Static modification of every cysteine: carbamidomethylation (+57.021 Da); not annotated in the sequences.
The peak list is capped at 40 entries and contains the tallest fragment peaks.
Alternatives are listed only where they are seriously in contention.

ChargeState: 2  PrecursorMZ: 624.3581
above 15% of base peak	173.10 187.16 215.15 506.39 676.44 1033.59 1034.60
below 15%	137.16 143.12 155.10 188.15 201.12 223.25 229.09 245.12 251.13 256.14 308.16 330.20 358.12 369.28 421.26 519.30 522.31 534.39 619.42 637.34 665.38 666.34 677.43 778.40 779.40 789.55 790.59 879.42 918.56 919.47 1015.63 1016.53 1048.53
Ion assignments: 155.10 y(1) +K(+8), 256.14 y(2) +T, 369.28 y(3) +L, 506.39 y(4) +H, 619.42 y(5) +I, 676.44 y(6) +G, 789.55 y(7) +L, 918.56 y(8) +E, 1033.59 y(9) +D, 215.15 b(2) +TL, 330.20 b(3) +D, 879.42 b(8), 137.16 y(1)-H2O, 1015.63 y(9)-H2O, 187.16 a(2), 677.43 y(6) 13C, 790.59 y(7) 13C, 1034.60 y(9) 13C
Peptide call: TLDELGIHLTK(+8) - confident
Chemical formula: C49[13C]6H94N12[15N]2O18
Monoisotopic mass: 1246.7013 Da
Error: +0.3 ppm
Cleavages seen: 9 of 10
Protein match: 116 kDa U5 small nuclear ribonucleoprotein component (EFTUD2, Q15029)
Position in protein: 395-405
Neutral mass: 1246.702 Da

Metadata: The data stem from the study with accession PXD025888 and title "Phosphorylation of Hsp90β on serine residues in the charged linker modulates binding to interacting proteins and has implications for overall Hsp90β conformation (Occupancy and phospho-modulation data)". This one is from Homo sapiens. Instrument: Orbitrap Fusion. The fragment scans are low resolution (about ±0.5 m/z).